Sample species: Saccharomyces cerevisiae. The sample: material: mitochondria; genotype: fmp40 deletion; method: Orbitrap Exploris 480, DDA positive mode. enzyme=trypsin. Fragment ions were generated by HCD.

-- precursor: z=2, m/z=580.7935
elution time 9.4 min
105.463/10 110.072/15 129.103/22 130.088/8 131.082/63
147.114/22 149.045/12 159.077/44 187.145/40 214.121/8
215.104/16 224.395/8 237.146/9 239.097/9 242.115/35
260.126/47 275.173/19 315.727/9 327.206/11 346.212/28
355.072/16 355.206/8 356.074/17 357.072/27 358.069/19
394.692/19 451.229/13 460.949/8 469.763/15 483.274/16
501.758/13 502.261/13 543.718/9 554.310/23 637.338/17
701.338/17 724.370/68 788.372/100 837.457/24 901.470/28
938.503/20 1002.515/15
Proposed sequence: SATLSM[Oxidation]AHAGAK (confidence 99%)
Modifications: oxidation on M6
Precursor error: +5.9 ppm
Share of listed intensity explained: 62%
Organism: Saccharomyces cerevisiae
Termini: one end was not made by the enzyme
Fragment assignments: 110.072: imm. H | 129.103: y1-H2O | 130.088: y1-NH3 | 131.082: a2 | 147.114: y1 | 159.077: b2 | 242.115: b3-H2O | 260.126: b3 | 275.173: y3 | 346.212: y4 | 355.206: b4-H2O | 394.692: y8(2+) | 451.229: y9(2+) | 469.763: y10-CH4SO(2+) | 483.274: y5 | 501.758: y10(2+) | 502.261: y10(2+) isotope | 554.310: y6 | 701.338: y7 | 788.372: y8 | 901.470: y9 | 1002.515: y10